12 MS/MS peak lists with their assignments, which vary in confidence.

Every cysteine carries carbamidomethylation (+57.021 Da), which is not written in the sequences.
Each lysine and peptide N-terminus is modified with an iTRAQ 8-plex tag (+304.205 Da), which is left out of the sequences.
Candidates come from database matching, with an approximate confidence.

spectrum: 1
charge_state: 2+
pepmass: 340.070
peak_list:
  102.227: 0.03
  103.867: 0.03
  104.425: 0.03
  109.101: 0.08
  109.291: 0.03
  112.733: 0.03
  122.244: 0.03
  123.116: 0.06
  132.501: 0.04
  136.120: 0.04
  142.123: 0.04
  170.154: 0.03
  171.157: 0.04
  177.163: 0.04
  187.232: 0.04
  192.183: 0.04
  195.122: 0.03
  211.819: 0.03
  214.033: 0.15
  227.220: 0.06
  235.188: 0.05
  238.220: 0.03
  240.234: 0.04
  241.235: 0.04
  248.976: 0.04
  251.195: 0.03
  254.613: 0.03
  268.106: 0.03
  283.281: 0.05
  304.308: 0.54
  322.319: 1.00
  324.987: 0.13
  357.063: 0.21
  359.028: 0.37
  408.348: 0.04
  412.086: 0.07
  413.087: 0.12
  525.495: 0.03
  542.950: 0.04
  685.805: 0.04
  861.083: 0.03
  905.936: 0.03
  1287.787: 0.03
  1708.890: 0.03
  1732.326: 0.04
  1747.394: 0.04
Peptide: none found

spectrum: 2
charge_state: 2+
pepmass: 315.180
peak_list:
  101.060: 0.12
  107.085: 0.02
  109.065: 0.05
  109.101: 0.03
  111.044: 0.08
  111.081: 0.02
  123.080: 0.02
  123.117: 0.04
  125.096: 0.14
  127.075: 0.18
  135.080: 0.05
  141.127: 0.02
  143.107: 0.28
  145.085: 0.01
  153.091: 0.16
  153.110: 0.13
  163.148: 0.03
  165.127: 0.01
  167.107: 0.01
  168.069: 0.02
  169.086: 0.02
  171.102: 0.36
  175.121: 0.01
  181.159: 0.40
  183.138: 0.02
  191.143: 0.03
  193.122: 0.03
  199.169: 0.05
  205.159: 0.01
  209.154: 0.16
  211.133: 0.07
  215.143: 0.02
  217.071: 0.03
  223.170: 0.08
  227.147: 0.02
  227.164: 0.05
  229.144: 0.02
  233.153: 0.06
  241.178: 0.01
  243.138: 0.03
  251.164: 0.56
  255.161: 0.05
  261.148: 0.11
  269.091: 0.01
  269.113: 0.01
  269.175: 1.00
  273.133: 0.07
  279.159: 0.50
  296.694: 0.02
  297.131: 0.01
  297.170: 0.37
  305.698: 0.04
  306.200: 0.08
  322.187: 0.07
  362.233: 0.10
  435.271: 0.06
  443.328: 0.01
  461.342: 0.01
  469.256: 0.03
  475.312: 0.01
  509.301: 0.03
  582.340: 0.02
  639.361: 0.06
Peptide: unknown

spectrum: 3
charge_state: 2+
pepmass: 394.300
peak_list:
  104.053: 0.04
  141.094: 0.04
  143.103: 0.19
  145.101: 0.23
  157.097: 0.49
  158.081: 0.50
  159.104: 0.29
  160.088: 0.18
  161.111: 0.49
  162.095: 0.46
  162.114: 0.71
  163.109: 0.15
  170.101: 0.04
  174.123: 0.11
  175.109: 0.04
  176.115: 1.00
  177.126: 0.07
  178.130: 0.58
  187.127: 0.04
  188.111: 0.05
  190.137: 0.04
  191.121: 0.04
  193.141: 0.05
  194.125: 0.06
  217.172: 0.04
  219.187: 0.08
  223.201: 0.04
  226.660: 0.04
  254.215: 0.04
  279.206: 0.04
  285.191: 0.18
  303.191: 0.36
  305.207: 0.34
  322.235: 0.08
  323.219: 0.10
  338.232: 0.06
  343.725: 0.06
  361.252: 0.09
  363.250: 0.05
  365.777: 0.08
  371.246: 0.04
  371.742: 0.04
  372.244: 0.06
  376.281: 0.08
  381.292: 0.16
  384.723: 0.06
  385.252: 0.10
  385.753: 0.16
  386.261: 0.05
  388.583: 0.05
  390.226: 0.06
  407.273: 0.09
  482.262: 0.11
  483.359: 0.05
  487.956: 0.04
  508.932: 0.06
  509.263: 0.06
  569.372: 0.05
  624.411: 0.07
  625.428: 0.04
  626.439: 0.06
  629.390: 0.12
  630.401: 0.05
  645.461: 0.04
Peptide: unknown

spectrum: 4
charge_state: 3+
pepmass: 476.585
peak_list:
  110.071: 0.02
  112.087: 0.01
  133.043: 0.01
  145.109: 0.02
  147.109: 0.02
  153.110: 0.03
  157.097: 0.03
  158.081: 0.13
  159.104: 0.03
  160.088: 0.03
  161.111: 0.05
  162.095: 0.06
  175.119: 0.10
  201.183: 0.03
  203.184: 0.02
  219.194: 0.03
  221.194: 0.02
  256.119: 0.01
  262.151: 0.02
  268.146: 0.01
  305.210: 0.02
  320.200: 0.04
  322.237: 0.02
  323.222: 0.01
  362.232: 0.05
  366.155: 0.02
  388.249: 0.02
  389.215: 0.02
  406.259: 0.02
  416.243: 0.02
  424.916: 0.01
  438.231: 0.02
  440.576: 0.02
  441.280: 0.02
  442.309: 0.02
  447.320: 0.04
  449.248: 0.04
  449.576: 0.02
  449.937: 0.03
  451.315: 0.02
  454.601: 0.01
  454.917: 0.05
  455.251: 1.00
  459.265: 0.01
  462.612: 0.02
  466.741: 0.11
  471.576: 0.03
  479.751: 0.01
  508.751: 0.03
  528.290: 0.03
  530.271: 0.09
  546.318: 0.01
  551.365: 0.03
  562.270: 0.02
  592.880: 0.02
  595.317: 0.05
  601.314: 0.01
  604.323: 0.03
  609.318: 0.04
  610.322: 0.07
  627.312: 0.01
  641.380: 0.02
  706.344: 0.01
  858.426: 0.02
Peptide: TM[+15.9949]GCIRVDR, 65% / something unlisted, 35%
Assignments: 112.087 is R-NH3 immonium; 133.043 is C(cam) immonium; 175.119 is y1; 389.215 is y3; 406.259 is b1; 438.231 is y7++; 455.251 is prec-CH4SO+++; 528.290 is y4-NH3; 546.318 is b3-CH4SO; 610.322 is b3; 627.312 is b8++; 641.380 is y5-NH3; 858.426 is y7-NH3

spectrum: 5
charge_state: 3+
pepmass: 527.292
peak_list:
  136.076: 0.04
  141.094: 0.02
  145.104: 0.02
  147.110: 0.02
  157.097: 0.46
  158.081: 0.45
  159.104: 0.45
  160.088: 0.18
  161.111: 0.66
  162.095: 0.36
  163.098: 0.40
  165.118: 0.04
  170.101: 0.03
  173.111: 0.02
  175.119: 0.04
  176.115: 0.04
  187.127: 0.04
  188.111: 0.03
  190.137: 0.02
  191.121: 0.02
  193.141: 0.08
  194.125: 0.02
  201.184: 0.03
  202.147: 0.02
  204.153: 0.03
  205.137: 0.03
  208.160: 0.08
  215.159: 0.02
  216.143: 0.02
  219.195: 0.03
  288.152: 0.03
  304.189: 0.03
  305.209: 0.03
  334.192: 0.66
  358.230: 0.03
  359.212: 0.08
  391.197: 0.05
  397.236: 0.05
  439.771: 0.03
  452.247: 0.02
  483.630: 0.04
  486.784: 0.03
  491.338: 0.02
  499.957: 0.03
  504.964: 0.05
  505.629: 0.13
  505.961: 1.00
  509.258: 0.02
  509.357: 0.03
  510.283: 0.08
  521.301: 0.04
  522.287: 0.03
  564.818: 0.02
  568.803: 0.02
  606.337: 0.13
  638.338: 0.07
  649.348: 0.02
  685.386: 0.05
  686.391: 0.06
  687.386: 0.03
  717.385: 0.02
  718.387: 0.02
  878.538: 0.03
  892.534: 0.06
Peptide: not identified

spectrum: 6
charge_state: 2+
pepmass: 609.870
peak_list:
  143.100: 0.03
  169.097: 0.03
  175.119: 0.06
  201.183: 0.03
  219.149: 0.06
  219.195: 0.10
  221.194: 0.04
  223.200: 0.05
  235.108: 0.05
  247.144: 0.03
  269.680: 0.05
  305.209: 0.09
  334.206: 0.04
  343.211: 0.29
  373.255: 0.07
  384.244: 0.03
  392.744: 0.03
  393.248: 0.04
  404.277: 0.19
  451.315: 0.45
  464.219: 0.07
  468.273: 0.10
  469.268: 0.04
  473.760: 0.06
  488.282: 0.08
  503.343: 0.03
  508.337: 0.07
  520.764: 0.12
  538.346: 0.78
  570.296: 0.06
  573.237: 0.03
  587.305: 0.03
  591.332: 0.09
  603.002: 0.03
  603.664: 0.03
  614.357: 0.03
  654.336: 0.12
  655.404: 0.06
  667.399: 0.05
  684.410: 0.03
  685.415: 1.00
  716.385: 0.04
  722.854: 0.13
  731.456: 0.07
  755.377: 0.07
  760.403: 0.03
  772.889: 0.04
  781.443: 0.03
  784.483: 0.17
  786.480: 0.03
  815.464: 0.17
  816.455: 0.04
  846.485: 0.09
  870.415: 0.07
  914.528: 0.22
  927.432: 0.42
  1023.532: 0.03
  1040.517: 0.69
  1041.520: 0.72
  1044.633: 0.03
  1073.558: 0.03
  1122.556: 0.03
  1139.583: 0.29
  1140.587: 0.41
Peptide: VVIDDVVR, 45% / something unlisted, 55%
Assignments: 175.119 is y1; 373.255 is y3; 404.277 is b1; 488.282 is y4; 503.343 is b2; 716.385 is y6; 731.456 is b4; 815.464 is y7; 846.485 is b5; 1044.633 is b7

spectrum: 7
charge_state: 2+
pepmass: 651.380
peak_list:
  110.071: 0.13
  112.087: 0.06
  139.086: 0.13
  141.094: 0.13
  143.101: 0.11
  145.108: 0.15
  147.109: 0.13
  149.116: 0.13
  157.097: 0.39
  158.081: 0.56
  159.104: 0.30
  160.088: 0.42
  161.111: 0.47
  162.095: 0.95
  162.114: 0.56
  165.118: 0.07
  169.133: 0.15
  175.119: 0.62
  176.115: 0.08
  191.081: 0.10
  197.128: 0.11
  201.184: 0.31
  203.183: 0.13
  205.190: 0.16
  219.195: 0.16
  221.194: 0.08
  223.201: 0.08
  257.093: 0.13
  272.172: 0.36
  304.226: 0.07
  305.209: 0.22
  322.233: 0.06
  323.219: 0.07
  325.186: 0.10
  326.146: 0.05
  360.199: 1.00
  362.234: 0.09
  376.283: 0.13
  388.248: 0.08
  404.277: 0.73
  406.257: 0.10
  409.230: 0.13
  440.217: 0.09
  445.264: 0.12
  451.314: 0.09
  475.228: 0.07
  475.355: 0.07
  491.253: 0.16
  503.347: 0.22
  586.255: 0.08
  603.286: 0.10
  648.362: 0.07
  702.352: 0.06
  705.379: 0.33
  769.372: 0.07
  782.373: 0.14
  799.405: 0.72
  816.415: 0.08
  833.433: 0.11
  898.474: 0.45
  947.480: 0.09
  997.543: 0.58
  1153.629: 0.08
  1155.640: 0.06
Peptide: VVPVQDGQR, 98%
Assignments: 112.087 is R-NH3 immonium; 175.119 is y1; 325.186 is internal-PVQ; 360.199 is y3; 376.283 is a1; 404.277 is b1; 440.217 is internal-PVQD; 475.228 is y4; 475.355 is a2; 503.347 is b2; 586.255 is y5-NH3; 603.286 is y5; 702.352 is y6; 782.373 is y7-NH3; 799.405 is y7; 898.474 is y8

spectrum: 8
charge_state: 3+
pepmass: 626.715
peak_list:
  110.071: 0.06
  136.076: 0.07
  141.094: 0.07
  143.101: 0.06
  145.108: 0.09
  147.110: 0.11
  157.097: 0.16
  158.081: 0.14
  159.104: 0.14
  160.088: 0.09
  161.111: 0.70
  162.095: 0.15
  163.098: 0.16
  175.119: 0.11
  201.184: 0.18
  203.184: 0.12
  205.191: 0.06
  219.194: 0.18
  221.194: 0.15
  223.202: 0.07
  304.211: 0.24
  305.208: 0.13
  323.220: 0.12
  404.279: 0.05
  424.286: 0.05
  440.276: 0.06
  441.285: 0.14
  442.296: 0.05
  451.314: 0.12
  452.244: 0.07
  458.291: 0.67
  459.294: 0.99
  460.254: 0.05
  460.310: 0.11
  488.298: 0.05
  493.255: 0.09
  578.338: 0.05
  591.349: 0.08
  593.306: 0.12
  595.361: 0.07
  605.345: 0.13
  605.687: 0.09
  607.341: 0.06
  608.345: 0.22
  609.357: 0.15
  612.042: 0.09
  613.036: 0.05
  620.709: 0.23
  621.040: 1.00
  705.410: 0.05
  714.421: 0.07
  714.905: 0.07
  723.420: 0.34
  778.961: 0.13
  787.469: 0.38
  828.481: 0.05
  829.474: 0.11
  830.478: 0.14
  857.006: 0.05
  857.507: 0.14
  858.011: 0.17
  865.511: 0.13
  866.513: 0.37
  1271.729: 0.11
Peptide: no confident match

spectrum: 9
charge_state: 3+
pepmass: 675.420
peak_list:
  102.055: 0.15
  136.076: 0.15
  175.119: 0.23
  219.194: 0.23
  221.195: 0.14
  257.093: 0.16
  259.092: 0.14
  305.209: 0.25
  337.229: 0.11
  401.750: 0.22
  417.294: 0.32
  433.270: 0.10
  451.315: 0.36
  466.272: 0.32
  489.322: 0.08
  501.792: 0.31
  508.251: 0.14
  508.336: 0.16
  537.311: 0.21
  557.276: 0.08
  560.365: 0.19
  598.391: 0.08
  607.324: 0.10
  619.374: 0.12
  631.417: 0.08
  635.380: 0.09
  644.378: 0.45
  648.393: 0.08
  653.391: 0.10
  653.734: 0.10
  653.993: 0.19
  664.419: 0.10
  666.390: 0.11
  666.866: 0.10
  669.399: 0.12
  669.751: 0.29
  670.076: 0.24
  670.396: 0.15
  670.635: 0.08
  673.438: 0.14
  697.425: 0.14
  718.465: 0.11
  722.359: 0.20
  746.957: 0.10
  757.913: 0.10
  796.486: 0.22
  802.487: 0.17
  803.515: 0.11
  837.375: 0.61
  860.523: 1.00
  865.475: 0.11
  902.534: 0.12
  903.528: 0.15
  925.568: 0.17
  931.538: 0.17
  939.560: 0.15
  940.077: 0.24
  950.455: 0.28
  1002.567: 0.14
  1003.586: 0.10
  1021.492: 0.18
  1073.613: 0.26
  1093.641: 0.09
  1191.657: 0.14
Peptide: none found

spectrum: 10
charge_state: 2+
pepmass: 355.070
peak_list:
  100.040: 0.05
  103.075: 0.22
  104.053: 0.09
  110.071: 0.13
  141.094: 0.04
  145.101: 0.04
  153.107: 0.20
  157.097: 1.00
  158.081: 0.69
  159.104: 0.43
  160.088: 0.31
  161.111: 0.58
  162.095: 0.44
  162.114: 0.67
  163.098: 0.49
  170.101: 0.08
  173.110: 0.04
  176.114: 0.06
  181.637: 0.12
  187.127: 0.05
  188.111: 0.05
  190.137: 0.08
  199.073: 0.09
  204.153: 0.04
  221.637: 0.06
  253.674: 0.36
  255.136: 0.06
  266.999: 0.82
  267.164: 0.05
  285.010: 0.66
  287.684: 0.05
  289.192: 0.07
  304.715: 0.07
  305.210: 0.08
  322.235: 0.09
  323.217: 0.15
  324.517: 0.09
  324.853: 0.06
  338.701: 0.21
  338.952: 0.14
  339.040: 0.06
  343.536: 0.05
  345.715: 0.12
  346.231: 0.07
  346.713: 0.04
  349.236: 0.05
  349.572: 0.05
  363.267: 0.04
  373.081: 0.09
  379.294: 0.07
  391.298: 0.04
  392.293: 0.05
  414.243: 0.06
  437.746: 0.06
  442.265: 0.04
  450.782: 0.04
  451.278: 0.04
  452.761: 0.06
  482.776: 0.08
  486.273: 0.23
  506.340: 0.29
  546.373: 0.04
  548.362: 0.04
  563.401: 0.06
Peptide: not identified

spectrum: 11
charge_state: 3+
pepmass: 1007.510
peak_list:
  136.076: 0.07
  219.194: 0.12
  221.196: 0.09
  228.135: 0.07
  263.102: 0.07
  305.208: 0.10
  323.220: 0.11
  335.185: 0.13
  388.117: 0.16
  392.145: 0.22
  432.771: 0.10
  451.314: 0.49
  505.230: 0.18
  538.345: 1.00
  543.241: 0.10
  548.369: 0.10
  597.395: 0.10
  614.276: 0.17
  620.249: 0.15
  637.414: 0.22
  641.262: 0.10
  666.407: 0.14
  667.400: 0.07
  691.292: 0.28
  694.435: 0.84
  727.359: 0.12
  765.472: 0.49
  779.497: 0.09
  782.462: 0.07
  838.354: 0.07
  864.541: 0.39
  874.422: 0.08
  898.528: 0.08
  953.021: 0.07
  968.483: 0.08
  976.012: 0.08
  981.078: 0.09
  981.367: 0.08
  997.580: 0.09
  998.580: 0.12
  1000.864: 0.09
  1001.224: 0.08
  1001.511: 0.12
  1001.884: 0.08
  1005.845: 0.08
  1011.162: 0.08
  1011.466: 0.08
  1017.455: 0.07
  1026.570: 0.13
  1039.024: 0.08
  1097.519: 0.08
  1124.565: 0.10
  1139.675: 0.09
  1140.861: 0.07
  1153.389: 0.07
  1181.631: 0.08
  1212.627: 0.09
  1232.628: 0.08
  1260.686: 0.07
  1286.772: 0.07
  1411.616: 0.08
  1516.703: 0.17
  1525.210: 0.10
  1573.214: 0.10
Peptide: none found

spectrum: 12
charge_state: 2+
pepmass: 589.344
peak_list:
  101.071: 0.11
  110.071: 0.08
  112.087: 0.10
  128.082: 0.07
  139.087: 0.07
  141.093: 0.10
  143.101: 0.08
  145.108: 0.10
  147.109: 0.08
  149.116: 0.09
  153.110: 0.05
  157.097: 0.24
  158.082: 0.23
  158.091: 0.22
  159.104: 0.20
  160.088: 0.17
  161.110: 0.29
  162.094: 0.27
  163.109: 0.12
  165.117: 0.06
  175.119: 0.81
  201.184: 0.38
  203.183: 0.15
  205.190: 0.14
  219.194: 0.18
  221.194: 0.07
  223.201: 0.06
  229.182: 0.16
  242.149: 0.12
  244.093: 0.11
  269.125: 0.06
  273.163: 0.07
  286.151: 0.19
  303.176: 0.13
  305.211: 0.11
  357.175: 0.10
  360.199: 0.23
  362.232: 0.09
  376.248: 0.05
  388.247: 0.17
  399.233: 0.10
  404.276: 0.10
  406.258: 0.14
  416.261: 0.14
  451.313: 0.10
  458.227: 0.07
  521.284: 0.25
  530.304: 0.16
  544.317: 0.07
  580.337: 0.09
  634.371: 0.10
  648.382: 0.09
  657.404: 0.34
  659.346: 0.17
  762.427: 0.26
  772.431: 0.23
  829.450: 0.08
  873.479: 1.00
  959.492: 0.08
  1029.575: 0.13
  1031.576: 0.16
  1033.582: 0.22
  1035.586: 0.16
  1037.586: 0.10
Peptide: TDLQLQR, 85% / something unlisted, 15%
Assignments: 101.071 is Q immonium; 112.087 is R-NH3 immonium; 158.091 is y1-NH3; 175.119 is y1; 286.151 is y2-NH3; 303.176 is y2; 305.211 is intact tag; 357.175 is internal-DLQ; 399.233 is y3-NH3; 406.258 is b1; 416.261 is y3; 521.284 is b2; 544.317 is y4; 580.337 is prec-H2O++; 634.371 is b3; 657.404 is y5; 762.427 is b4; 772.431 is y6

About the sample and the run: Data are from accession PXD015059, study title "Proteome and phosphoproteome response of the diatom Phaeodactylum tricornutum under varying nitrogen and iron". The sample was taken from Phaeodactylum tricornutum. Protein cleavage by trypsin. MS used: LTQ Orbitrap Velos.